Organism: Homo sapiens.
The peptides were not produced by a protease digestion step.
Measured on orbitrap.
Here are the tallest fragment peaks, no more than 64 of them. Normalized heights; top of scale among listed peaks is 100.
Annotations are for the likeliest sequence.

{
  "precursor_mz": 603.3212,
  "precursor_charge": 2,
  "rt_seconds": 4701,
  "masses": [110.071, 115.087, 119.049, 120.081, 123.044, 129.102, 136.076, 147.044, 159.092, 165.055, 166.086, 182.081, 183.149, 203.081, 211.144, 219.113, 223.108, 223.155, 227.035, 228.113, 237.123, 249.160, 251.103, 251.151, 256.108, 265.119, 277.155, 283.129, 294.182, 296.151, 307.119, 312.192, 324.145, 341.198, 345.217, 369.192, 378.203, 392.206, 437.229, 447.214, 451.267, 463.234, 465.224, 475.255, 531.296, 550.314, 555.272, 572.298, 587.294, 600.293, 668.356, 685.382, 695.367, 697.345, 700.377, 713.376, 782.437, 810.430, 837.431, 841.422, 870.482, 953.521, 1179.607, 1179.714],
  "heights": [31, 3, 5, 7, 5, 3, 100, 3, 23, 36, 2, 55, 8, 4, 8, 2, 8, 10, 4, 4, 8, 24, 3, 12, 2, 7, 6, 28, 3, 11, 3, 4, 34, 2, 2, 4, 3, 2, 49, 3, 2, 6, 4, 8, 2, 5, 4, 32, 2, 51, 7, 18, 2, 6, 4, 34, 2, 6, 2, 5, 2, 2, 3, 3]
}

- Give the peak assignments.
  182.08  y1 +Y
283.13  y2 +T
277.16  b2 +YL
463.23  b3 +W
600.29  b4 +H
713.38  b5 +I
810.43  b6 +P
265.12  y2-H2O
378.20  y3-H2O
475.26  y4-H2O
695.37  b5-H2O
249.16  a2
572.30  a4
685.38  a5
782.44  a6
183.15  int. IP-CO
211.14  int. IP
223.16  int. HI-CO
251.15  int. HI
294.18  int. PLT-H2O
296.15  int. WH-CO
312.19  int. PLT
324.15  int. WH
437.23  int. LWH
550.31  int. LWHI
110.07  imm H
136.08  imm Y
159.09  imm W

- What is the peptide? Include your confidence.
  YLWHIPLTY
Chance of being right: 99%
Could also be: none found

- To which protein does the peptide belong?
  Endoplasmic reticulum aminopeptidase 2 (ERAP2, Q6P179), residues 584 to 592.

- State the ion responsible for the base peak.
  The peak at m/z 136.076 belongs to imm Y, i.e. the immonium ion of tyrosine.